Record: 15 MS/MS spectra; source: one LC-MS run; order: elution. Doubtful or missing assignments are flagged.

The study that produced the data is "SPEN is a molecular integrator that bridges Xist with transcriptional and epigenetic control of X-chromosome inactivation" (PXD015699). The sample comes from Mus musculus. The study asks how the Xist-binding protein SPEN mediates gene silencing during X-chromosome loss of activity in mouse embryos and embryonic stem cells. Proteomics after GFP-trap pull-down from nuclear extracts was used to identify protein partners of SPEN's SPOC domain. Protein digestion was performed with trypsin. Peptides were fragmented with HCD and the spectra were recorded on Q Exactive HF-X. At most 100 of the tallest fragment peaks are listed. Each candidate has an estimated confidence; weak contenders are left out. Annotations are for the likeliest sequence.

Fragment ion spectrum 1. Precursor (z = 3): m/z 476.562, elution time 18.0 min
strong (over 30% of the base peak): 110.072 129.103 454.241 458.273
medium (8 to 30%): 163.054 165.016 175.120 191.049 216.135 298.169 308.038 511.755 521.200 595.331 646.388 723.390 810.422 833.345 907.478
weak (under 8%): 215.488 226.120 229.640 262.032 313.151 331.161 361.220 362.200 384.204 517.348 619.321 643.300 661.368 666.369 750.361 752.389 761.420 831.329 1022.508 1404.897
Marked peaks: 175.120 [y1], 361.220 [y3], 458.273 [y4], 229.640 [y4^2+], 595.331 [y5], 298.169 [y5^2+], 666.369 [y6], 723.390 [y7], 362.200 [y7^2+], 810.422 [y8], 907.478 [y9], 454.241 [y9^2+], 1022.508 [y10], 511.755 [y10^2+], 384.204 [y11^3+], 619.321 [y12^2+], 191.049 [b2], 521.200 [b5], 833.345 [b9], 163.054 [a2], 216.135 [internal-SK], 313.151 [internal-PSGA], 331.161 [internal-SKD], 110.072 [H immonium]
Peptide call: SCSKDPSGAHPSVR (confident, 99%)

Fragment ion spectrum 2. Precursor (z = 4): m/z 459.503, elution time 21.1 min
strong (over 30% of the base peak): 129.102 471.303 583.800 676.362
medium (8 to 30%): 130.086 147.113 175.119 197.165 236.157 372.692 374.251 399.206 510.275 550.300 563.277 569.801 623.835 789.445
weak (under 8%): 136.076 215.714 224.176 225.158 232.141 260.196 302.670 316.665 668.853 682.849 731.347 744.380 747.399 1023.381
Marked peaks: 175.119 [y1], 374.251 [y3], 471.303 [y4], 236.157 [y4^2+], 583.800 [b10^2+], 682.849 [b12^2+], 510.275 [b9-H2O^2+]
Peptide call: EAIREGRPQEPTPAKR (probable, 90%)

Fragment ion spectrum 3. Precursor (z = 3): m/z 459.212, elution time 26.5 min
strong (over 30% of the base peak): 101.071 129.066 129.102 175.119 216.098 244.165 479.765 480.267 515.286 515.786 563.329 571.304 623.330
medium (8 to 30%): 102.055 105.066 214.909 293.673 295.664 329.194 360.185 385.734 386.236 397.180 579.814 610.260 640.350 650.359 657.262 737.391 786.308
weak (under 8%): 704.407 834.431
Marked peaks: 175.119 [y1], 295.664 [y4^2+], 360.185 [y5^2+], 397.180 [b3], 657.262 [b5], 786.308 [b6], 101.071 [Q immonium], 102.055 [E immonium]
Peptide call: [Gln->pyro-Glu]-QREMEEQMRR (probable, 90%)

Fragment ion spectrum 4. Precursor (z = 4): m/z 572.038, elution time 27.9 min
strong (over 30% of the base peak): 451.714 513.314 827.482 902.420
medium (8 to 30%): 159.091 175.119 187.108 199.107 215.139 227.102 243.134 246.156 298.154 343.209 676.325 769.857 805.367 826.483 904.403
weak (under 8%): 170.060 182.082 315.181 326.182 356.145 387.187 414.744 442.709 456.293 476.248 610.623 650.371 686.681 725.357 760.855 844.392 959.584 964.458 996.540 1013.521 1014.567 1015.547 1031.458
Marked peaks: 175.119 [y1], 246.156 [y2], 343.209 [y3], 456.293 [y4], 513.314 [y5], 650.371 [y6], 725.357 [b7], 769.857 [b14^2+], 610.623 [b17^3+], 326.182 [y3-NH3], 760.855 [b14-H2O^2+]
Peptide call: LDGERPGPNRNNMSPHGIPAR (probable, 90%)
Likely interfering peptide: IEPEEATEAR, charge 2, m/z 572.78; its peaks: 243.134 [b2], 476.248 [y4], 676.325 [y6], 805.367 [y7], 902.420 [y8], 1031.458 [y9]

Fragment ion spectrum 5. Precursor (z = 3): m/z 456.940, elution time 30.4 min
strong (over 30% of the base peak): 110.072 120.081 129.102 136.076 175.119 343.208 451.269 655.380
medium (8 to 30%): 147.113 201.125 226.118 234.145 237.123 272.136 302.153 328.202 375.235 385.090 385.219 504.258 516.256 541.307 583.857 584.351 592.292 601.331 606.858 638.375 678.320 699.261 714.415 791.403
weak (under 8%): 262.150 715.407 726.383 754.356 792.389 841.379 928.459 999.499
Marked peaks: 175.119 [y1], 375.235 [y3], 601.331 [y5], 714.415 [y6], 606.858 [y11^2+], 328.202 [b6^2+], 541.307 [b10^2+], 638.375 [b6-NH3], 451.269 [precursor-NH3^3+]
Peptide call: RAITGRIPESLR (confident, 99%)
Likely interfering peptide: SPSPAHLYGDPAR, charge 3, m/z 456.56; its peaks: 343.208 [y3], 678.320 [y6], 791.403 [y7], 928.459 [y8], 999.499 [y9]

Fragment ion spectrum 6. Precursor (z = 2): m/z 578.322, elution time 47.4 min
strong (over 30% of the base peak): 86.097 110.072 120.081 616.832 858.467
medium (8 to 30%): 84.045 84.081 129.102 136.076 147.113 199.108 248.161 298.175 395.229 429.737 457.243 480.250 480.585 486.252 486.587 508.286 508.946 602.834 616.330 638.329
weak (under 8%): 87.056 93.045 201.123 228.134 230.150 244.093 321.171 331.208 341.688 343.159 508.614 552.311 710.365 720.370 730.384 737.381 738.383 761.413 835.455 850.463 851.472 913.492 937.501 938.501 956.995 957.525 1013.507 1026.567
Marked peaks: 761.413 [y7], 858.467 [y8], 429.737 [y8^2+], 957.525 [y9], 199.108 [b2], 298.175 [b3], 395.229 [b4], 710.365 [b7], 86.097 [L/I immonium]
Peptide call: TPVPSDIAISR (probable, 90%)

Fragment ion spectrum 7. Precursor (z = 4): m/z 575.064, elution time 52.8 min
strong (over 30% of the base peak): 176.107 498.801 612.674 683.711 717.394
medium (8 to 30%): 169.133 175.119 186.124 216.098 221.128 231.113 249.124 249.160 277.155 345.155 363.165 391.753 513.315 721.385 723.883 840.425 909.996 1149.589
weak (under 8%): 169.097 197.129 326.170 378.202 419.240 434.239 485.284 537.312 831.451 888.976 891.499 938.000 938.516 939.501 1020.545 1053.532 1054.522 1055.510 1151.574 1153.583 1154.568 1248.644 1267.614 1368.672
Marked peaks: 175.119 [y1], 513.315 [y4], 391.753 [y6^2+], 498.801 [y8^2+], 537.312 [y13^3+], 612.674 [y15^3+], 683.711 [y17^3+], 717.394 [y18^3+], 249.124 [b2], 363.165 [b3], 909.996 [y15-NH3^2+], 231.113 [b2-H2O], 345.155 [b3-H2O], 221.128 [a2], 169.133 [internal-VP-CO], 197.129 [internal-VP], 216.098 [internal-TN], 326.170 [internal-VPE]
Peptide call: FTNVPERTQIDVDRIPLQR (confident, 99%)
Likely interfering peptide: IYTPVEESSIGKFPR, charge 3, m/z 574.97; its peaks: 277.155 [b2], 378.202 [b3], 419.240 [y3], 891.499 [y8], 1020.545 [y9], 1149.589 [y10]

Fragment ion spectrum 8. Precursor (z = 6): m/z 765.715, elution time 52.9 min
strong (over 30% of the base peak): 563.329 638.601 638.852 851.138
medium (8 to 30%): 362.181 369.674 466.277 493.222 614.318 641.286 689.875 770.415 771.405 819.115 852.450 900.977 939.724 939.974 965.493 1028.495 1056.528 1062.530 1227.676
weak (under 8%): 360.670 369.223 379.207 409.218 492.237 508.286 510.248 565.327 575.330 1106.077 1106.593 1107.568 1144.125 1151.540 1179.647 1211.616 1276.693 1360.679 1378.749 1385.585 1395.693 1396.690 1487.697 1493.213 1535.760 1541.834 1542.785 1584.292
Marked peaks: 369.223 [y3], 466.277 [y4], 563.329 [y5], 1360.679 [y24^2+], 1028.495 [y27^3+], 379.207 [b3], 510.248 [b4], 641.286 [b5], 369.674 [b6^2+], 362.181 [b3-NH3], 492.237 [b4-H2O], 493.222 [b4-NH3], 360.670 [b6-H2O^2+], 1493.213 [b25-H2O^2+], 575.330 [internal-PLQHV]
Peptide call: QHIMMPPPPLQHVPHEHYNQPHEDIRAPPAELSMAPPPPR (probable, 90%)

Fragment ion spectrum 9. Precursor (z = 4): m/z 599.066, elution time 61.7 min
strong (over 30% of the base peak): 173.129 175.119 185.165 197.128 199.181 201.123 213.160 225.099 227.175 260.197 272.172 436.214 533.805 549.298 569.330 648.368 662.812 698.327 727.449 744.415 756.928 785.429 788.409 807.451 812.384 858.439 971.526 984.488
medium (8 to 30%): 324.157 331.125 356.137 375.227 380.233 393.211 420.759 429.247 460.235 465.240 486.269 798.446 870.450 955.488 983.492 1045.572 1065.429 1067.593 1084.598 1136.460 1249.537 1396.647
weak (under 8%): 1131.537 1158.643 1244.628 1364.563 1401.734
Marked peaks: 175.119 [y1], 436.214 [y4], 549.298 [y5], 648.368 [y6], 785.429 [y7], 393.211 [y7^2+], 1045.572 [y9], 1158.643 [y10], 1401.734 [y13], 213.160 [b2], 185.165 [a2], 356.137 [internal-SHM]
Peptide call: VISHMLSSHGGEIFLHVLSSSR (probable, 90%)

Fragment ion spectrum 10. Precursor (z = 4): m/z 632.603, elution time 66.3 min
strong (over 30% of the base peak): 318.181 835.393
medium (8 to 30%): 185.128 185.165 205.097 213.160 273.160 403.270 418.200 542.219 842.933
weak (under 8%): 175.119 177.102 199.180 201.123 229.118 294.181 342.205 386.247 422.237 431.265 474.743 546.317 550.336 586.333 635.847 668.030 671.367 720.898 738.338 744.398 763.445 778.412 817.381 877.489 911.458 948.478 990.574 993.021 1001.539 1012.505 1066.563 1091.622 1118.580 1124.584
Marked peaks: 294.181 [y2], 422.237 [y3], 550.336 [y4], 763.445 [y6], 877.489 [y7], 990.574 [y8], 1091.622 [y9], 546.317 [y9^2+], 1001.539 [y17^2+], 668.030 [y17^3+], 185.128 [b2], 993.021 [y17-NH3^2+]
Peptide call: ALIVEPSRELAEQTLNNVKQFK (probable, 90%)

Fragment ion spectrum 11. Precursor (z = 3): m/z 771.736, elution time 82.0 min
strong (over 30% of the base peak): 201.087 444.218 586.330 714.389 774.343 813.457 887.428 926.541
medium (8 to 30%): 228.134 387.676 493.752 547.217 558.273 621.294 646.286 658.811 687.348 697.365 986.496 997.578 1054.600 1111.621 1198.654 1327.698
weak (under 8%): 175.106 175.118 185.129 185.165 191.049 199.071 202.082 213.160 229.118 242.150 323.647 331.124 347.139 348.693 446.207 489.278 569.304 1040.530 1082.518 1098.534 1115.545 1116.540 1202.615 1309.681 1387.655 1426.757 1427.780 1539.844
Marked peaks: 175.118 [y1], 1426.757 [y11], 1539.844 [y12], 774.343 [b7], 887.428 [b8], 1054.600 [y8-H2O]
Peptide call: M[Oxidation]QQVEAALQPETLRRWGQR (possible, 60%)

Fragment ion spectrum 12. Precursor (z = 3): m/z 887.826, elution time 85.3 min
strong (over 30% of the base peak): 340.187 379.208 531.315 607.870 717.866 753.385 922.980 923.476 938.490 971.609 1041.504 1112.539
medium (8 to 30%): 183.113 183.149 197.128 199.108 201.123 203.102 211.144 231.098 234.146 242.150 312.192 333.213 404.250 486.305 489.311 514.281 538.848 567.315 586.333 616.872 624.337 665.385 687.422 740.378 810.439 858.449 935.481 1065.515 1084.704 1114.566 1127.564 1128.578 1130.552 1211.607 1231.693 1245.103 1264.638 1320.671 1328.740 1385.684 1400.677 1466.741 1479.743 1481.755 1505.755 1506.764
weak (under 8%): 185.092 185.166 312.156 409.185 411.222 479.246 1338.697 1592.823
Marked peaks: 234.146 [y2], 333.213 [y3], 404.250 [y4], 567.315 [y5], 624.337 [y6], 810.439 [y8], 938.490 [y10], 1041.504 [y11], 1112.539 [y12], 1211.607 [y13], 1385.684 [y15], 201.123 [b2], 1466.741 [y16-H2O], 183.113 [b2-H2O], 531.315 [b10-NH3^2+], 312.192 [internal-IPT]
Peptide call: SIPTLISRLPVVSSVACGASVGYAVSK (probable, 90%)

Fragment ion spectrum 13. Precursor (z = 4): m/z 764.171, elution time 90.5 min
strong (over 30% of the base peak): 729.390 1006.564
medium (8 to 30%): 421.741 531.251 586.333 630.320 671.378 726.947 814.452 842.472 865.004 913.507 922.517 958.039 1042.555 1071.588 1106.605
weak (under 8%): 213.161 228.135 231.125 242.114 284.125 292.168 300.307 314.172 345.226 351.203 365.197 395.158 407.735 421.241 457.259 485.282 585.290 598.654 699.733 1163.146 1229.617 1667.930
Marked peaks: 345.226 [y3], 726.947 [y13^2+], 865.004 [y15^2+], 922.517 [y16^2+], 958.039 [y17^2+], 1006.564 [y18^2+], 671.378 [y18^3+], 1106.605 [y20^2+], 1163.146 [y21^2+], 531.251 [b5], 630.320 [b6], 729.390 [b7], 365.197 [b7^2+], 842.472 [b8], 421.741 [b8^2+], 913.507 [b9], 457.259 [b9^2+], 1042.555 [b10], 213.161 [internal-VL], 284.125 [internal-PAD], 314.172 [internal-DVV]
Peptide call: TRTGDVVLAEPADFESLLLSRPVLEGLR (probable, 90%)

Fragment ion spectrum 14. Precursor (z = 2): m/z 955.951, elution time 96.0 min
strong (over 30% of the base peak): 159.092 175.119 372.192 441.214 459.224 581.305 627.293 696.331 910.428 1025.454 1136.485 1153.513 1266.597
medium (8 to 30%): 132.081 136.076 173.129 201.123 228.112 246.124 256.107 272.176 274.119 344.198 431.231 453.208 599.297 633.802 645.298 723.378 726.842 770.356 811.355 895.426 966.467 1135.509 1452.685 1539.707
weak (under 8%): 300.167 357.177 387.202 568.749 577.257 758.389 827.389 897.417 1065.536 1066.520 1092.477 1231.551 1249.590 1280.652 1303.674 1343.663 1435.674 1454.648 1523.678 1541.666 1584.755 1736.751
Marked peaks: 175.119 [y1], 453.208 [y3], 581.305 [y4], 696.331 [y5], 811.355 [y6], 910.428 [y7], 1025.454 [y8], 1153.513 [y9], 577.257 [y9^2+], 1266.597 [y10], 633.802 [y10^2+], 1452.685 [y11], 726.842 [y11^2+], 1539.707 [y12], 770.356 [y12^2+], 372.192 [b3], 459.224 [b4], 645.298 [b5], 758.389 [b6], 1135.509 [y9-H2O], 1136.485 [y9-NH3], 568.749 [y9-NH3^2+], 441.214 [b4-H2O], 627.293 [b5-H2O], 344.198 [a3], 431.231 [a4], 173.129 [internal-IS-CO], 201.123 [internal-IS], 246.124 [internal-SW-CO], 256.107 [internal-SW-H2O], 274.119 [internal-SW], 357.177 [internal-LQD], 387.202 [internal-ISW], 136.076 [Y immonium], 159.092 [W immonium]
Peptide call: [Gln->pyro-Glu]-QFISWLQDVDDKYDR (confident, 99%)

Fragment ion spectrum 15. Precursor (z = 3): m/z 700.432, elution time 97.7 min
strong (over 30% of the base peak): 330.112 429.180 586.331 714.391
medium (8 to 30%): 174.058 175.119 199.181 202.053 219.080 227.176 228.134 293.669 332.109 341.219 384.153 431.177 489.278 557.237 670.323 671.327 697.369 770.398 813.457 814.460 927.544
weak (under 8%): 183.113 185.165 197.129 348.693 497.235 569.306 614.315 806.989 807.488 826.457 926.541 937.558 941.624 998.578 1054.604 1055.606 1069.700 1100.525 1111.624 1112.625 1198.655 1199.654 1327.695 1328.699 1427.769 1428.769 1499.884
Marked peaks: 941.624 [y8], 1499.884 [y13], 806.989 [y14^2+], 227.176 [b2], 199.181 [a2], 807.488 [y14^2+ isotope]
Peptide call: LLLFLSTELQALQILQKK (possible, 60%)